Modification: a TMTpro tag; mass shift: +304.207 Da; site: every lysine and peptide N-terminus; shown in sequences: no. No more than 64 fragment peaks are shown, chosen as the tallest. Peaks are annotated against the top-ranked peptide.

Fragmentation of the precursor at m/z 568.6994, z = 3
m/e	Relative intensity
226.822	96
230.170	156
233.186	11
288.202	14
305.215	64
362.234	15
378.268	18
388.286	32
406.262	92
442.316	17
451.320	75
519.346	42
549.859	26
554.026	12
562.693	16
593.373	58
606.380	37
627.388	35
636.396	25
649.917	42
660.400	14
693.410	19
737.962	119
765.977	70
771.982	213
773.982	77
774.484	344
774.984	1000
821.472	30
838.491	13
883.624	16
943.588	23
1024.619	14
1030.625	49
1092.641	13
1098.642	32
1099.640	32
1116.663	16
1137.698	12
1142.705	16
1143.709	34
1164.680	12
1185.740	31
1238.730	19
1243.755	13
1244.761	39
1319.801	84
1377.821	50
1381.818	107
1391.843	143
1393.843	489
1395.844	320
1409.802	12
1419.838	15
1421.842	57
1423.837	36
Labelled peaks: 305.215 (whole tag), 378.268 (a1), 406.262 (b1), 442.316 (y2 2+), 451.320 (y1), 519.346 (b2), 549.859 (y4 2+), 562.693 (prec-H2O 3+), 593.373 (y5 2+), 606.380 (b3), 627.388 (b6 2+), 649.917 (y6 2+), 693.410 (b4), 821.472 (b5), 883.624 (y2), 1185.740 (y5)
First choice: TISSQKK
Confidence in the match: 0.90
PTMs: only the fixed ones
Elemental formula: C57[13C]21H137N13[15N]6O21
Precursor mass error: +0.0 ppm
Bond coverage: 6 of 6
Precursor neutral mass: 1703.076 Da

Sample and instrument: The proteins had been digested by trypsin. Measured on Orbitrap Fusion Lumos.